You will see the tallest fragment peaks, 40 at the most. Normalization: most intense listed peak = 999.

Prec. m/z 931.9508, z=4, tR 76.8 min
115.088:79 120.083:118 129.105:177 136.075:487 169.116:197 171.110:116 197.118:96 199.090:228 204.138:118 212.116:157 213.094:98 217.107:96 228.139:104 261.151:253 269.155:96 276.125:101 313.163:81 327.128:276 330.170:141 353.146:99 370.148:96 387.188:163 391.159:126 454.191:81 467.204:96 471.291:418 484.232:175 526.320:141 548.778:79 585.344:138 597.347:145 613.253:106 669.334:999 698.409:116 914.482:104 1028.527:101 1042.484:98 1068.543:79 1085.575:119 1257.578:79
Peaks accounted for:
* 120.083 = imm. F
* 136.075 = imm. Y
* 171.110 = int(GL)
* 204.138 = y2+
* 261.151 = y3+
* 327.128 = int(PND)
* 387.188 = int(TGLD)
* 471.291 = y5+
* 585.344 = y6+
* 669.334 = b6+
* 698.409 = y7+
* 914.482 = y9+
* 1028.527 = y10+
* 1042.484 = b9+
* 1068.543 = y11-NH3+
* 1085.575 = y11+
* 1257.578 = b11+
Likeliest peptide: SNRPVDPFETNPNDLPTGLDPAYEGNSELNPLGGK
P(correct): 90%
Modifications: none | Elemental formula: C161H246N44O58 | Precursor mass error: +2.4 ppm | Protein: Lipopolysaccharide assembly protein A domain-containing protein (cgR_1849, A0AB72VBI2) | Location: 2-36

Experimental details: Organism of origin: Corynebacterium glutamicum ATCC 13032. Experimental condition: strain: ATCC 13032; genotype: wild type; material: cells; medium: glucose minimal medium; time: late exponential phase; treatment: regular iron; dose: 36 µM iron. The sample was digested using trypsin. Source instrument: TripleTOF 6600.